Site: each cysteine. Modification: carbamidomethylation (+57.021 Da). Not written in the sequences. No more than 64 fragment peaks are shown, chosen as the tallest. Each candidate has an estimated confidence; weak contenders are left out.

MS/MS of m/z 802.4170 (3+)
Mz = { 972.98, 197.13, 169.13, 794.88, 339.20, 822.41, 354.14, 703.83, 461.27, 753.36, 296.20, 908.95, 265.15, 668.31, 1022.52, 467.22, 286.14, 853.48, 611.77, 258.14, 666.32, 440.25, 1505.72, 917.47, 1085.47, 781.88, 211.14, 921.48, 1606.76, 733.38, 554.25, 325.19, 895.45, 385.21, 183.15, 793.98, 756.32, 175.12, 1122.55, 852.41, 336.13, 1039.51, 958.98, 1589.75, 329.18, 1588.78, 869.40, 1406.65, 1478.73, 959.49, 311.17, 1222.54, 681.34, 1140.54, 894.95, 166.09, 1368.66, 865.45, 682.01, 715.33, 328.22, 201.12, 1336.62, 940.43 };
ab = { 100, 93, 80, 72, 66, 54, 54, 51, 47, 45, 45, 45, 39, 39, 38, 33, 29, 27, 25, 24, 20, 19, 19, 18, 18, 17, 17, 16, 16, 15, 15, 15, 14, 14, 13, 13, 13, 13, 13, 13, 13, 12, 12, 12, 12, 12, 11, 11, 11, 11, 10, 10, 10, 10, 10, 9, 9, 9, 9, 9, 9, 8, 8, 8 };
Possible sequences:
1) SEHISSDTEVHLAVTPLQPVVF (0.99)
PTMs: none
Precursor mass error: +0.7 ppm
Intensity explained: 67%
Backbone bonds with an ion: 15 of 21
Peptide ends: one end was not made by the enzyme
Residues whose order the peaks leave open: S1-H3, S6-D7, T8-V10, P19-V20
Fragment ions: 166.09 y1, 169.13 int(PV-CO), 183.15 int(PL-CO), 197.13 int(PV), 201.12 int(IS), 211.14 int(PL), 265.15 y2, 296.20 int(PVV), 325.19 int(QPV), 336.13 b3-H2O, 339.20 int(PLQ), 354.14 b3, 440.25 int(TPLQ), 461.27 y4, 467.22 b4, 554.25 b5, 611.77 b11^2, 668.31 b12^2, 703.83 b13^2, 753.36 b14^2, 756.32 b7, 794.88 b15-H2O^2, 852.41 b16^2, 908.95 b17^2, 972.98 b18^2, 1085.47 b10, 1222.54 b11, 1406.65 b13, 1505.72 b14, 1606.76 b15

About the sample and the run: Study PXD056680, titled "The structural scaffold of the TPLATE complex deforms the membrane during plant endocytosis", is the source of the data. The sample was prepared from Arabidopsis thaliana. Cleavage enzyme: trypsin.